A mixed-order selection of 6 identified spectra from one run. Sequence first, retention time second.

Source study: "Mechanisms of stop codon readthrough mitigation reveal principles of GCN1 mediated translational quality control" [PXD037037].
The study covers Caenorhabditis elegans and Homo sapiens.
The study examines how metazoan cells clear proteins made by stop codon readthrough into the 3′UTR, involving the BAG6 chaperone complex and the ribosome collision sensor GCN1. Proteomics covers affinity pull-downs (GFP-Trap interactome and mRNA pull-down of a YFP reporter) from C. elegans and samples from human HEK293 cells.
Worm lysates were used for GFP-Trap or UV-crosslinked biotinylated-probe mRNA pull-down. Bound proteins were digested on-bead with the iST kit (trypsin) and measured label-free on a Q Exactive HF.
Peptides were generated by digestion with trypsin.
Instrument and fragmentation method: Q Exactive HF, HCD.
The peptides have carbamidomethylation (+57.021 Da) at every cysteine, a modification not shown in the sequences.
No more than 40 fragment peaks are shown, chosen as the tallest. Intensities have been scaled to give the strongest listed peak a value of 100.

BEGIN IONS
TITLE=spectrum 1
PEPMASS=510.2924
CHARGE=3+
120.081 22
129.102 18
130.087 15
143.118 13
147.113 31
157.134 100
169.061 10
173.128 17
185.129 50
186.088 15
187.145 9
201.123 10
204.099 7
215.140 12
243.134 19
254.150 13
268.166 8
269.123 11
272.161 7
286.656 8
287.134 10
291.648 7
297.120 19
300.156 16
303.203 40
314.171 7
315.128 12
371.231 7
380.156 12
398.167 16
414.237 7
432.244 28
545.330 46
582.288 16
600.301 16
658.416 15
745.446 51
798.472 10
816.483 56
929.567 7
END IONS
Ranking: {"ALEGQTLASLLEGVK": 0.99}
Fragment assignments:
mz,ion
157.134,a2
816.483,y8
745.446,y7
185.129,b2
545.330,y5
303.203,y3
147.113,y1
432.244,y4
243.134,LE internal
297.120,EGQ-H2O internal
129.102,y1-H2O
173.128,SL-CO internal
600.301,b6
582.288,b6-H2O
300.156,LEG internal
658.416,y6
130.087,y1-NH3
186.088,GQ internal
254.150,LAS-H2O internal
215.140,TL internal
315.128,EGQ internal
269.123,GQT-H2O internal
201.123,SL internal
287.134,GQT internal
798.472,y8-H2O
187.145,TL-CO internal
314.171,b3
929.567,y9
414.237,y4-H2O
272.161,LAS internal
tR = 142.3 min

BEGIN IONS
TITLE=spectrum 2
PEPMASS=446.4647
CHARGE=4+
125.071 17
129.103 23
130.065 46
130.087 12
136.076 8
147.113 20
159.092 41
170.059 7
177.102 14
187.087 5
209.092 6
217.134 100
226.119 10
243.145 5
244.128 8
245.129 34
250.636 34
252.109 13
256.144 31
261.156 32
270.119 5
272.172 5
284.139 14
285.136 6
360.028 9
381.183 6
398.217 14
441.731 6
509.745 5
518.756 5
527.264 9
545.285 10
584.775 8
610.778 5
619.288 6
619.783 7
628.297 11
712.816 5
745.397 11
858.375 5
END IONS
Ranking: {"PFPWSDGNHSLFHNK": 0.99}
Fragment assignments:
mz,ion
217.134,a2
159.092,imm. W
245.129,b2
261.156,y2
256.144,PW-CO internal
129.103,y1-H2O
147.113,y1
284.139,PW internal
398.217,y3
252.109,NH internal
130.087,y1-NH3
628.297,y11++
745.397,y6
545.285,y4
527.264,y9++
244.128,y2-NH3
584.775,y10++
619.783,b11++
285.136,FH internal
381.183,y3-NH3
619.288,y11-H2O++
441.731,y7++
243.145,y2-H2O
712.816,y12-NH3++
610.778,b11-H2O++
518.756,y9-NH3++
tR = 97.4 min

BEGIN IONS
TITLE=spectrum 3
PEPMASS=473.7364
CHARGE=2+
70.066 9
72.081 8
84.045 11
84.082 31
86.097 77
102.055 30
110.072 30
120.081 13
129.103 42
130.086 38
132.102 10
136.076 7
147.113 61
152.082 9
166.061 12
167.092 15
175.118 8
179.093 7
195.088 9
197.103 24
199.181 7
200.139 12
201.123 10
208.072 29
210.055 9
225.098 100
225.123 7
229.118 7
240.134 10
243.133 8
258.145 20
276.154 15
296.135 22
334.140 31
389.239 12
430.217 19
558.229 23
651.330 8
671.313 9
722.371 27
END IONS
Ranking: {"SHAFDLEK": 0.99}
Fragment assignments:
mz,ion
225.098,b2
86.097,imm. L/I
147.113,y1
129.103,y1-H2O
130.086,y1-NH3
334.140,AFD internal
84.082,imm. K-NH3
110.072,imm. H
102.055,imm. E
722.371,y6
197.103,a2
558.229,b5
296.135,b3
258.145,y2-H2O
430.217,y7++
276.154,y2
120.081,imm. F
389.239,y3
84.045,imm. E-H2O
201.123,DL-CO internal
671.313,b6
651.330,y5
243.133,LE internal
229.118,DL internal
225.123,LE-H2O internal
tR = 34.3 min

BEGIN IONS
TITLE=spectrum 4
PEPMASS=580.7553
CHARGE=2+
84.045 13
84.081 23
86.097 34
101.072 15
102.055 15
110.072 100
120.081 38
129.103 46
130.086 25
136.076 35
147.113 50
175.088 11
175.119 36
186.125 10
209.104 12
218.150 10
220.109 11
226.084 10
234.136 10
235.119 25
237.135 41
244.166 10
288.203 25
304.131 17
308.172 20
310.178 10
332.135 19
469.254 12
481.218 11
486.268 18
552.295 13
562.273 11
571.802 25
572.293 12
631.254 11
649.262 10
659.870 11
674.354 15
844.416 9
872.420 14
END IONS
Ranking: {"HPDSPDW[+15.9949]YK": 0.90}
Fragment assignments:
mz,ion
110.072,imm. H
147.113,y1
129.103,y1-H2O
136.076,imm. Y
235.119,b2
130.086,y1-NH3
84.081,imm. K-NH3
332.135,b3-H2O
631.254,b6-H2O
649.262,b6
310.178,y2
tR = 29.5 min

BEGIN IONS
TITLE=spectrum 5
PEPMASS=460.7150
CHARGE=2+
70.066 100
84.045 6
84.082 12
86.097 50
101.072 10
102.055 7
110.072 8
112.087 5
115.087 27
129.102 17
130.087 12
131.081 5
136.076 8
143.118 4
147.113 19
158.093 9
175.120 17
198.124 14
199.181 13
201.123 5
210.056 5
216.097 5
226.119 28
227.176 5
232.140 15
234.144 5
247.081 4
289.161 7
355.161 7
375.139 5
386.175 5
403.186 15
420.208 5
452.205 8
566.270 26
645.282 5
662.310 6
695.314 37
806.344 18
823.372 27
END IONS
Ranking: {"PQEYNGGR": 0.99}
Fragment assignments:
mz,ion
70.066,imm. P
695.314,y6
226.119,b2
823.372,y7
566.270,y5
806.344,y7-NH3
175.120,y1
232.140,y2
403.186,y7-H2O++
198.124,a2
101.072,imm. Q
158.093,y1-NH3
452.205,precursor-NH3++
136.076,imm. Y
355.161,b3
102.055,imm. E
289.161,y3
84.045,imm. E-H2O
112.087,imm. R-NH3
386.175,y4-NH3
tR = 10.3 min

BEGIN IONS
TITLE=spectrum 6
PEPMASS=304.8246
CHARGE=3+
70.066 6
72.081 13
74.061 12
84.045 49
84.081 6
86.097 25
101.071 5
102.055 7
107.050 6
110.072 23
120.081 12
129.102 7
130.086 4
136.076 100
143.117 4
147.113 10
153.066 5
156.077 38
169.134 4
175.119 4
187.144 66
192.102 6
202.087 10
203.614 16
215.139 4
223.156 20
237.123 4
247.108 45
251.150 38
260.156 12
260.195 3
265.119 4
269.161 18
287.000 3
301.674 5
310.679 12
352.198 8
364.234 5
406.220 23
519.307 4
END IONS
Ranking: {"EYTIHIH": 0.99}
Fragment assignments:
mz,ion
136.076,imm. Y
187.144,TI-CO internal
84.045,imm. E-H2O
156.077,y1
251.150,y2-H2O
86.097,imm. L/I
110.072,imm. H
406.220,y3
269.161,y2
203.614,y3++
310.679,y5++
74.061,imm. T
260.156,y4++
352.198,TIH internal
102.055,a1
364.234,IHI internal
301.674,y5-H2O++
215.139,TI internal
265.119,a2
519.307,y4
tR = 48.9 min